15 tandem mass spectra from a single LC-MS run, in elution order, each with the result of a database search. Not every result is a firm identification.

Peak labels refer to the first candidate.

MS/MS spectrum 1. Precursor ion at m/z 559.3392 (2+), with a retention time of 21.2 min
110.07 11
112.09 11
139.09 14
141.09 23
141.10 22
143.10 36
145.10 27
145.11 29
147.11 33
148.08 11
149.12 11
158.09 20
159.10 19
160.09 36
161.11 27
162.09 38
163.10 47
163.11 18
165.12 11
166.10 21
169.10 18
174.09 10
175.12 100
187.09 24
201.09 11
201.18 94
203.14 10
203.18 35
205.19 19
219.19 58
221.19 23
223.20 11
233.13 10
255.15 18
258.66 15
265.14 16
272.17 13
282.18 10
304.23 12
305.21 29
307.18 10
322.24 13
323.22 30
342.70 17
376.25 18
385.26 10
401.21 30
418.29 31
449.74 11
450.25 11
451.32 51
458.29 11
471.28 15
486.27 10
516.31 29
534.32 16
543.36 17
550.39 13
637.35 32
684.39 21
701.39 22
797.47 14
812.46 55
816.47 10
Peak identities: [(175.12, "y1"), (272.17, "y2"), (385.26, "y3"), (376.25, "b1"), (158.09, "y1-17"), (255.15, "y2-17"), (112.09, "immonium R-17")]
Sequence: [iTRAQ8plex]-ANIEIPR with an M+1 precursor, uncertain, 45%; else none of these, uncertain, 55%

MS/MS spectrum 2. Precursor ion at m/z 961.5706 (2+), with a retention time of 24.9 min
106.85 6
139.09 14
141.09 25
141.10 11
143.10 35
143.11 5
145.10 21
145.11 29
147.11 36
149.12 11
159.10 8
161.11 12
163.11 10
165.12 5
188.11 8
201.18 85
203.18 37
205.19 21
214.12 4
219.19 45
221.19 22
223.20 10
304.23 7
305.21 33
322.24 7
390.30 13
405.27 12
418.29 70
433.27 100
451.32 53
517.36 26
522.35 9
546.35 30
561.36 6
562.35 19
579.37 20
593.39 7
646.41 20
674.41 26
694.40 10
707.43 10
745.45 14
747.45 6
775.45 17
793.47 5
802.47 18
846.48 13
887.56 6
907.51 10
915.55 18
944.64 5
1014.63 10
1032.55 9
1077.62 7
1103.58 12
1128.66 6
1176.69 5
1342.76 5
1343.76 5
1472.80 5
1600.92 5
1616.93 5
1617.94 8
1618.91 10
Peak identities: [(451.32, "y1"), (579.37, "y2"), (694.40, "y3"), (793.47, "y4"), (907.51, "y5"), (1176.69, "y8"), (433.27, "b1"), (546.35, "b2"), (674.41, "b3"), (745.45, "b4"), (802.47, "b5"), (915.55, "b6"), (1014.63, "b7"), (1128.66, "b8"), (1342.76, "b10"), (561.36, "y2-18"), (562.35, "y2-17"), (405.27, "a1"), (887.56, "a6"), (305.21, "tag ion"), (1343.76, "b10 iso1")]
Sequence: [iTRAQ8plex]-QIQAGLVNVDQK[iTRAQ8plex] with an M+1 precursor, secure, 99%
Theoretical neutral mass: 1920.1254 Da

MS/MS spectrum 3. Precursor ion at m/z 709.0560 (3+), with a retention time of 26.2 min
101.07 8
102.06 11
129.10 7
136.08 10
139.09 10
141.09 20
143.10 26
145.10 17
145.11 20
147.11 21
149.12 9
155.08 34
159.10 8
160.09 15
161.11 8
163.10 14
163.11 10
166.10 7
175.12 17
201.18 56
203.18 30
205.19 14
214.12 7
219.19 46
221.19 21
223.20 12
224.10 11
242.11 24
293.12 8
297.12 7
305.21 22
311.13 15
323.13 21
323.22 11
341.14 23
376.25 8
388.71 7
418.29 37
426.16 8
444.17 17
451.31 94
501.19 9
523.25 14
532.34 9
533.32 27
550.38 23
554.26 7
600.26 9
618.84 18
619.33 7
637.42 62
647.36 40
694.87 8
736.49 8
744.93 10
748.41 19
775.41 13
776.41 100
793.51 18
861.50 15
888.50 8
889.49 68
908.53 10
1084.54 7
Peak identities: [(451.31, "y1"), (550.38, "y2"), (637.42, "y3"), (736.49, "y4"), (793.51, "y5"), (908.53, "y6"), (618.84, "y10^2"), (418.29, "b1"), (533.32, "b2"), (647.36, "b3"), (776.41, "b4"), (889.49, "b5"), (748.41, "a4"), (861.50, "a5"), (224.10, "int. PGS-18"), (242.11, "int. PGS"), (444.17, "int. PGSSN[Deamidated]"), (501.19, "int. PGSSN[Deamidated]G"), (102.06, "immonium E"), (305.21, "tag ion")]
Sequence: [iTRAQ8plex]-LN[Deamidated]NELPGSSN[Deamidated]GVSVK[iTRAQ8plex], uncertain, 60%; else [iTRAQ8plex]-LNN[Deamidated]ELPGSSN[Deamidated]GVSVK[iTRAQ8plex], uncertain, 40%
These differ only in where the modification sits.

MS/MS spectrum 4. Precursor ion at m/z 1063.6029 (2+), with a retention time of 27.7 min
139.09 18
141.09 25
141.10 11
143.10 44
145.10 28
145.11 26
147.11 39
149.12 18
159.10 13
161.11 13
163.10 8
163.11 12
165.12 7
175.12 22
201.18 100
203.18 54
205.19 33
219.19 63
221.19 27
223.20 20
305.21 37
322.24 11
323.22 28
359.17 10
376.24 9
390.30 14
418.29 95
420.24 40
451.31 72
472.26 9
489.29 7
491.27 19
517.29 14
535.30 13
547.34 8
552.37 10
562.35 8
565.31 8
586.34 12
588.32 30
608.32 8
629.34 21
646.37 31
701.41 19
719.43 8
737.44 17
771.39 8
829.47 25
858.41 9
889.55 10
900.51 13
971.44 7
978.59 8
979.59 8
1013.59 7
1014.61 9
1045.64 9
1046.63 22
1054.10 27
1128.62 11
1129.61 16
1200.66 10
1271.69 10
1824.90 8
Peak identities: [(451.31, "y1"), (737.44, "y4"), (978.59, "y7"), (535.30, "b2"), (719.43, "b4"), (562.35, "y2-17"), (889.55, "y6-18"), (517.29, "b2-18"), (588.32, "b3-18"), (701.41, "b4-18"), (829.47, "b5-18"), (900.51, "b6-18"), (1013.59, "b7-18"), (1128.62, "b8-18"), (1129.61, "b8-17"), (1200.66, "b9-17"), (1271.69, "b10-17"), (1054.10, "prec-17^2"), (305.21, "tag ion"), (979.59, "y7 iso1")]
Sequence: [iTRAQ8plex]-TEALQALDAAVSAQK[iTRAQ8plex] with an M+2 precursor, uncertain, 50%; else [iTRAQ8plex]-ETALQALDAAVSAQK[iTRAQ8plex] with an M+2 precursor, outside chance, 5%; else none of these, uncertain, 45%
The peaks leave doubt about the order of one residue pair.

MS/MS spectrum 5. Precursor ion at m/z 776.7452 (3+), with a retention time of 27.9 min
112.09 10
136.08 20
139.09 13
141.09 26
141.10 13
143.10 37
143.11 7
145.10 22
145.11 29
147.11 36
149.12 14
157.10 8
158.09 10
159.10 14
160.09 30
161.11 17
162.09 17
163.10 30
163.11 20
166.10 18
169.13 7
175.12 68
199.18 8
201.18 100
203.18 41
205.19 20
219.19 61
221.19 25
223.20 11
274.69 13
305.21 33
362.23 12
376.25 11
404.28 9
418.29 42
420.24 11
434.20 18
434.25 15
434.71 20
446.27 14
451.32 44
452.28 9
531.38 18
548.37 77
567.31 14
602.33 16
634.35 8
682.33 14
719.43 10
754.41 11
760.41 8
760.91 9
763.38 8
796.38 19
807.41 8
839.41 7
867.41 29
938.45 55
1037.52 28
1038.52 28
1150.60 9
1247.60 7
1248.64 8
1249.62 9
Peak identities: [(451.32, "y1"), (548.37, "y2"), (274.69, "y2^2"), (719.43, "y4"), (452.28, "b1"), (567.31, "b2"), (682.33, "b3"), (796.38, "b4"), (867.41, "b5"), (938.45, "b6"), (1037.52, "b7"), (1150.60, "b8"), (839.41, "a5"), (305.21, "tag ion"), (1038.52, "b7 iso1")]
Sequence: [iTRAQ8plex]-FDDNAAVIIN[Deamidated]NDGNPK[iTRAQ8plex] with an M+2 precursor, outside chance, 35%; else [iTRAQ8plex]-FDDNAAVIINNDGNPK[iTRAQ8plex] with an M+3 precursor, outside chance, 35%; else [iTRAQ8plex]-FDDNAAVIINN[Deamidated]DGNPK[iTRAQ8plex] with an M+2 precursor, outside chance, 20%
Deamidation and a 13C precursor both add about 1 Da.

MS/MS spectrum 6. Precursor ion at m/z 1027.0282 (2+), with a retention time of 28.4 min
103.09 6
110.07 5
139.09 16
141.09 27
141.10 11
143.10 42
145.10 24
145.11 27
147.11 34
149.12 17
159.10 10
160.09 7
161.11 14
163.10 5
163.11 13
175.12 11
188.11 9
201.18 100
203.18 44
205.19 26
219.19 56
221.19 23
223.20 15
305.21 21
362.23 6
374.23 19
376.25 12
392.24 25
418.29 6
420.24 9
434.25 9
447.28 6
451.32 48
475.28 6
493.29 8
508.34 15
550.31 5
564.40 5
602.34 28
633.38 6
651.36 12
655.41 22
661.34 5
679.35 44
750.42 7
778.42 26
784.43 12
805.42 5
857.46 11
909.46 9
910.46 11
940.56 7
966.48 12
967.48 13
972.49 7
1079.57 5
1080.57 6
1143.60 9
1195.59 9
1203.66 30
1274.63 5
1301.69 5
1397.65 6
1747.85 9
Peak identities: [(451.32, "y1"), (508.34, "y2"), (655.41, "y3"), (857.46, "y5"), (972.49, "y6"), (392.24, "b1"), (493.29, "b2"), (550.31, "b3"), (679.35, "b4"), (778.42, "b5"), (909.46, "b6"), (966.48, "b7"), (1079.57, "b8"), (475.28, "b2-18"), (661.34, "b4-18"), (651.36, "a4"), (750.42, "a5"), (305.21, "tag ion"), (910.46, "b6 iso1"), (967.48, "b7 iso1"), (1080.57, "b8 iso1")]
Sequence: [iTRAQ8plex]-STGEVMGIDSDFGK[iTRAQ8plex] with an M+2 precursor, secure, 99%
Theoretical neutral mass: 2050.0502 Da

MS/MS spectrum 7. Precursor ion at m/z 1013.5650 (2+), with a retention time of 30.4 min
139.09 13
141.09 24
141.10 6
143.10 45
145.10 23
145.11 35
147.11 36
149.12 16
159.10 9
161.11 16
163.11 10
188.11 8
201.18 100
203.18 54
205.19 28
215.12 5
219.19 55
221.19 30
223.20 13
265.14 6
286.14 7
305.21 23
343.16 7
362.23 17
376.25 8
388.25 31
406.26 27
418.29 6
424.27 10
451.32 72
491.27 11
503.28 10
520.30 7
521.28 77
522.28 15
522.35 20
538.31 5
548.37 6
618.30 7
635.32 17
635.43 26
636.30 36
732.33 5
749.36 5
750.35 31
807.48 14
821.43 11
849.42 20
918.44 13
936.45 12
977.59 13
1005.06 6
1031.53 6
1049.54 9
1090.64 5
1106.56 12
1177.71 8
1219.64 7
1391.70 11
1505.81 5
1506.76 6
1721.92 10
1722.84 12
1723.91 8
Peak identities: [(451.32, "y1"), (522.35, "y2"), (635.43, "y3"), (807.48, "y5"), (977.59, "y7"), (1177.71, "y9"), (406.26, "b1"), (521.28, "b2"), (636.30, "b3"), (750.35, "b4"), (849.42, "b5"), (936.45, "b6"), (1049.54, "b7"), (1106.56, "b8"), (1219.64, "b9"), (1391.70, "b11"), (503.28, "b2-18"), (618.30, "b3-18"), (732.33, "b4-18"), (918.44, "b6-18"), (1031.53, "b7-18"), (821.43, "a5"), (1005.06, "prec-17^2"), (286.14, "int. LGD"), (343.16, "int. GLGD"), (305.21, "tag ion")]
Sequence: [iTRAQ8plex]-TN[Deamidated]N[Deamidated]NVSLGLGDLAK[iTRAQ8plex], favoured, 65%; else [iTRAQ8plex]-TN[Deamidated]NN[Deamidated]VSLGLGDLAK[iTRAQ8plex], outside chance, 25%
These differ only in where the modification sits.

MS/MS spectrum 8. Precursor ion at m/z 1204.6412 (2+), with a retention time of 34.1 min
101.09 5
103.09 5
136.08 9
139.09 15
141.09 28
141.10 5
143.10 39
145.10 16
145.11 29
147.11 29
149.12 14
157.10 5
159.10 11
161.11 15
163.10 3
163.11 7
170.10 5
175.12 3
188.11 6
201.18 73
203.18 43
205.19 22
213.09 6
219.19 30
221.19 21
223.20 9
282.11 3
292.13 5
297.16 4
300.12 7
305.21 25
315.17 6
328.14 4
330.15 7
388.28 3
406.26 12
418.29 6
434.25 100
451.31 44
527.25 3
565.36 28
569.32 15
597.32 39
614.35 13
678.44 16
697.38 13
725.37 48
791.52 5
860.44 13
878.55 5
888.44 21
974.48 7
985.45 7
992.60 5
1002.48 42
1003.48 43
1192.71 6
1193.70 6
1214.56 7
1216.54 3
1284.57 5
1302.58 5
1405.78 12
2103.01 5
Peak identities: [(451.31, "y1"), (565.36, "y2"), (678.44, "y3"), (791.52, "y4"), (878.55, "y5"), (992.60, "y6"), (1192.71, "y8"), (434.25, "b1"), (597.32, "b2"), (725.37, "b3"), (888.44, "b4"), (1002.48, "b5"), (1214.56, "b7"), (985.45, "b5-17"), (1284.57, "b8-17"), (406.26, "a1"), (569.32, "a2"), (697.38, "a3"), (860.44, "a4"), (974.48, "a5"), (213.09, "int. PD"), (282.11, "int. PDS-18"), (292.13, "int. YQ"), (297.16, "int. SLN-18"), (300.12, "int. PDS"), (315.17, "int. SLN"), (527.25, "int. PDSLN"), (136.08, "immonium Y"), (305.21, "tag ion"), (1003.48, "b5 iso1")]
Sequence: [iTRAQ8plex]-EYQYNPDSLNSLLNK[iTRAQ8plex] with an M+2 precursor, secure, 98%
Theoretical neutral mass: 2405.2688 Da

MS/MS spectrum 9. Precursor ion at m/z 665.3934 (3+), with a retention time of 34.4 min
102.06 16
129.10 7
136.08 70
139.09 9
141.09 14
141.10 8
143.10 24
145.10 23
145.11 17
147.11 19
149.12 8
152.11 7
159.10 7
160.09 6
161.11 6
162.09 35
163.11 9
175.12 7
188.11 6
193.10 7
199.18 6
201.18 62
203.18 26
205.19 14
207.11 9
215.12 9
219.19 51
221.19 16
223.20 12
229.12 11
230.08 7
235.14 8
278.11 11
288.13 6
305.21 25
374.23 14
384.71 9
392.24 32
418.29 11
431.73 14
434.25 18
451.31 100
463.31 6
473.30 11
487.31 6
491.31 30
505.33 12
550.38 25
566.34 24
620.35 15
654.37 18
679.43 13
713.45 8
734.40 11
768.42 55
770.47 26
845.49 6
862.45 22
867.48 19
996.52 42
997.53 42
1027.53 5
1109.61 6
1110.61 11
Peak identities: [(451.31, "y1"), (550.38, "y2"), (713.45, "y3"), (770.47, "y4"), (392.24, "b1"), (491.31, "b2"), (654.37, "b3"), (768.42, "b4"), (867.48, "b5"), (996.52, "b6"), (1109.61, "b7"), (473.30, "b2-18"), (463.31, "a2"), (102.06, "immonium E"), (136.08, "immonium Y"), (305.21, "tag ion"), (997.53, "b6 iso1"), (1110.61, "b7 iso1")]
Sequence: [iTRAQ8plex]-SVYNVEIIGYVK[iTRAQ8plex] with an M+2 precursor, secure, 99%
Theoretical neutral mass: 1991.1553 Da

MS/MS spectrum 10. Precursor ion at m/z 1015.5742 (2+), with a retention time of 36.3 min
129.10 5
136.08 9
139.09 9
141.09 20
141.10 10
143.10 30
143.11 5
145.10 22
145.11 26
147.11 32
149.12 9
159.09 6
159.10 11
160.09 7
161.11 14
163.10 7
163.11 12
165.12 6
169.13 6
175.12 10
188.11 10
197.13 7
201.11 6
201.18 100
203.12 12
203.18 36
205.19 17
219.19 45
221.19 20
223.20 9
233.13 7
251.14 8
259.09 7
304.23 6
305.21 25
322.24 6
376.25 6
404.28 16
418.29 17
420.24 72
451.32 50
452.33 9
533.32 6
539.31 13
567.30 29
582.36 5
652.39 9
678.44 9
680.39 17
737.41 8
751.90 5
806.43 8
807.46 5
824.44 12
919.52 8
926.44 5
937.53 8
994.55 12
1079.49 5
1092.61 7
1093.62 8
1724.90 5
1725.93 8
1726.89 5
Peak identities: [(451.32, "y1"), (678.44, "y4"), (1092.61, "y8"), (420.24, "b1"), (567.30, "b2"), (680.39, "b3"), (737.41, "b4"), (824.44, "b5"), (937.53, "b6"), (994.55, "b7"), (1093.62, "b8"), (806.43, "b5-18"), (919.52, "b6-18"), (539.31, "a2"), (652.39, "a3"), (305.21, "tag ion")]
Sequence: [iTRAQ8plex]-DFLGSLGVEEGGLK[iTRAQ8plex] with an M+1 precursor, secure, 99%
Theoretical neutral mass: 2028.1353 Da

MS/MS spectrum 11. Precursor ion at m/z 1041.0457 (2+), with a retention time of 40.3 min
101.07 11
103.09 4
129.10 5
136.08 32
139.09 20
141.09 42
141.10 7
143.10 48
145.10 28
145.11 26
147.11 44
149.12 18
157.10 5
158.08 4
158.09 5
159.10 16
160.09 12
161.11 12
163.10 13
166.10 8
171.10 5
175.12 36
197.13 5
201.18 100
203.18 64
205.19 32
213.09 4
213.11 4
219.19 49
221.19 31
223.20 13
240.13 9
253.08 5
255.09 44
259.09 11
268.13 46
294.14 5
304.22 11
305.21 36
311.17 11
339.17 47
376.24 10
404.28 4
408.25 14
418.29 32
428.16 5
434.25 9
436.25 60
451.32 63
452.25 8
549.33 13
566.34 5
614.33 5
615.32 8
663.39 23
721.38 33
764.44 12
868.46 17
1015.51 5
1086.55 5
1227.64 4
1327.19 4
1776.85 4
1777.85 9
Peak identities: [(451.32, "y1"), (566.34, "y2"), (663.39, "y3"), (764.44, "y4"), (436.25, "b1"), (549.33, "b2"), (721.38, "b4"), (868.46, "b5"), (1015.51, "b6"), (1086.55, "b7"), (408.25, "a1"), (305.21, "tag ion")]
Sequence: [iTRAQ8plex]-MLGDFFATETPDK[iTRAQ8plex] with an M+1 precursor, secure, 99%
Theoretical neutral mass: 2079.0808 Da

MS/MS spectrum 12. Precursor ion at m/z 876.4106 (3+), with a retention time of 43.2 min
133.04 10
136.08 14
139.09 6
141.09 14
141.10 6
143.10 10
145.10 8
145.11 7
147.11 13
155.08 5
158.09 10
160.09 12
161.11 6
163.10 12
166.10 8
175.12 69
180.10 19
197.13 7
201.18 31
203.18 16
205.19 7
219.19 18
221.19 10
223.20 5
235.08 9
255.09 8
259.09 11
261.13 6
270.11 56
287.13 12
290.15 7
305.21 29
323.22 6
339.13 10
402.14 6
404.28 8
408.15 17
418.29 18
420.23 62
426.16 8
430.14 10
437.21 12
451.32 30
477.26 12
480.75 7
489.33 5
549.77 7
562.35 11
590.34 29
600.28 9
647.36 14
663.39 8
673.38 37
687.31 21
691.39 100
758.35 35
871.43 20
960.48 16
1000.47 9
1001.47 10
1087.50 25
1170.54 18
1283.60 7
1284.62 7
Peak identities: [(175.12, "y1"), (290.15, "y2"), (437.21, "y3"), (600.28, "y4"), (687.31, "y5"), (758.35, "y6"), (871.43, "y7"), (1000.47, "y8"), (1087.50, "y9"), (420.23, "b1"), (477.26, "b2"), (590.34, "b3"), (691.39, "b4"), (960.48, "b7"), (158.09, "y1-17"), (1170.54, "y10-64"), (673.38, "b4-18"), (562.35, "a3"), (663.39, "a4"), (155.08, "int. PG"), (235.08, "int. M[Oxidation]S"), (261.13, "int. LM[Oxidation]"), (270.11, "int. PGD"), (426.16, "int. YFD"), (430.14, "int. PGDC[Carbamidomethyl]"), (133.04, "immonium C(cam)"), (136.08, "immonium Y"), (1001.47, "y8 iso1")]
Sequence: [iTRAQ8plex]-N[Deamidated]GITPGDC[Carbamidomethyl]SALM[Oxidation]SEIASYFDR with an M+2 precursor, probable, 90%
Theoretical neutral mass: 2624.2041 Da

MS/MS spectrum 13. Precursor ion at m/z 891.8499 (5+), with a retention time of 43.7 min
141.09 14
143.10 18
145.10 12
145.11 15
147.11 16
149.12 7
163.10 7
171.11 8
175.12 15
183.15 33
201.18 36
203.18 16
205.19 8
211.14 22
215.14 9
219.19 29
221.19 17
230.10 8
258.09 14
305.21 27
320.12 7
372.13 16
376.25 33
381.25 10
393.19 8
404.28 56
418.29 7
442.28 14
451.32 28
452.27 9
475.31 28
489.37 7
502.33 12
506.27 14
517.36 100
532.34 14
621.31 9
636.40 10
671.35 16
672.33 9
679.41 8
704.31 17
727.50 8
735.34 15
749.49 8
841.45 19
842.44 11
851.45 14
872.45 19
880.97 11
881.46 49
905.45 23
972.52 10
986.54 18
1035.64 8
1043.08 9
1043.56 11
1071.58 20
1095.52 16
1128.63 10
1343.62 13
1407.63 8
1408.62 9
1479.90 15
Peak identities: [(175.12, "y1"), (393.19, "y3"), (506.27, "y4"), (621.31, "y5"), (735.34, "y6"), (905.45, "y8"), (1407.63, "y12"), (704.31, "y12^2"), (376.25, "b1"), (475.31, "b2"), (532.34, "b3"), (679.41, "b4"), (851.45, "b6"), (1095.52, "b8"), (881.46, "b11^2"), (986.54, "b13^2"), (1043.08, "b14^2"), (1071.58, "b15^2"), (442.28, "y4-64"), (671.35, "y6-64"), (841.45, "y8-64"), (1343.62, "y12-64"), (872.45, "b11-18^2"), (320.12, "int. FGD"), (372.13, "int. PC[Carbamidomethyl]N"), (381.25, "int. PIIG")]
Sequence: [iTRAQ8plex]-AVGFGDEDFSK[iTRAQ8plex]PIIGIAN[Deamidated]GFSTITPC[Carbamidomethyl]NMGINDLAM[Oxidation]R with an M+1 precursor, favoured, 75%; else [iTRAQ8plex]-AVGFGDEDFSK[iTRAQ8plex]PIIGIANGFSTITPC[Carbamidomethyl]NMGINDLAM[Oxidation]R with an M+2 precursor, outside chance, 10%
Deamidation and a 13C precursor both add about 1 Da.

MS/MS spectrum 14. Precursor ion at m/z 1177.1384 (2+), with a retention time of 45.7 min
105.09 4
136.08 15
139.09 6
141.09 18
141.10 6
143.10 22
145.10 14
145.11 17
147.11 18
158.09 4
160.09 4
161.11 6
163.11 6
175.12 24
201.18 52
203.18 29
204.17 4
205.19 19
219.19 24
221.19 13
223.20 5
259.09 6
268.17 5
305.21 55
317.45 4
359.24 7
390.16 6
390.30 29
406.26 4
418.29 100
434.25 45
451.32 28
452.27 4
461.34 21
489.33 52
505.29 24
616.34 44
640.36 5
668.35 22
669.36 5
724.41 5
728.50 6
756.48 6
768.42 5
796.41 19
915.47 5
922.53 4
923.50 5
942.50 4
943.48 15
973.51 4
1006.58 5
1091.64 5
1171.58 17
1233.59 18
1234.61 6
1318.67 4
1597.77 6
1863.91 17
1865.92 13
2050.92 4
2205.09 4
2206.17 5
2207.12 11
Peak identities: [(175.12, "y1"), (359.24, "y3"), (616.34, "y5"), (1233.59, "y10"), (1863.91, "y16"), (418.29, "b1"), (489.33, "b2"), (756.48, "b5"), (1006.58, "b7"), (158.09, "y1-17"), (390.30, "a1"), (461.34, "a2"), (268.17, "int. PGI"), (390.16, "int. PYE"), (136.08, "immonium Y")]
Sequence: [iTRAQ8plex]-LAPGIYSIPYELDQEIAR with an M+1 precursor, secure, 99%
Theoretical neutral mass: 2351.2680 Da

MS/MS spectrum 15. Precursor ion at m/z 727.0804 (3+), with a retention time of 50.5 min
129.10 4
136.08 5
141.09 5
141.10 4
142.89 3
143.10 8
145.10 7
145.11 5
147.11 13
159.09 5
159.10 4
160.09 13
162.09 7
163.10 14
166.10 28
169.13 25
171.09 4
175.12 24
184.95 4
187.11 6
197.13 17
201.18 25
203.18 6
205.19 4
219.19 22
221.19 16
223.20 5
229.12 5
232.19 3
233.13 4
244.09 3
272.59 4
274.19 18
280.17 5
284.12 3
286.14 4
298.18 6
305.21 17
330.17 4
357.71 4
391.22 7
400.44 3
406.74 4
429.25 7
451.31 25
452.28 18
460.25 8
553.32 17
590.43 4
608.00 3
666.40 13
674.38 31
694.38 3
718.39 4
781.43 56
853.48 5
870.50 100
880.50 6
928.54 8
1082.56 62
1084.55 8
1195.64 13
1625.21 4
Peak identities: [(175.12, "y1"), (274.19, "y2"), (460.25, "y4"), (674.38, "y6"), (870.50, "y8"), (452.28, "b1"), (553.32, "b2"), (666.40, "b3"), (781.43, "b4"), (880.50, "b5"), (1082.56, "b7"), (1195.64, "b8"), (853.48, "y8-17"), (169.13, "int. PV-28"), (187.11, "int. VS"), (197.13, "int. PV"), (229.12, "int. ID"), (280.17, "int. PVT-18"), (286.14, "int. GEV"), (298.18, "int. PVT"), (330.17, "int. TID")]
Sequence: [iTRAQ8plex]-FTIDVSDLIPVTLGEVR with an M+1 precursor, secure, 99%
Theoretical neutral mass: 2177.2250 Da

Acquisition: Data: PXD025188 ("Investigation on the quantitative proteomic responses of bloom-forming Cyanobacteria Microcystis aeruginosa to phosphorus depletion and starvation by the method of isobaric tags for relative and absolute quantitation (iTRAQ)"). Organism(s): Microcystis aeruginosa. The study asks how phosphorus limitation changes the proteome of the bloom-forming cyanobacterium Microcystis aeruginosa FACHB-905 and its microcystin production. Cultures were grown for 7 days at 5.4, 0.054 or 0 mg/L phosphorus, and biological replicates were combined in one 8-plex iTRAQ experiment. The runs are the 15 SCX fractions of that single labelled mixture. Sample details: strain: FACHB-905; material: cells; medium: BG-11 with varied phosphorus; time: 7 days; mixed conditions: phosphorus 5.4 mg/L (2 replicates), 0.054 mg/L (3 replicates), 0 mg/L (3 replicates); fraction: SCX fraction 5. Protease used: trypsin. Instrument: Q Exactive HF, HCD.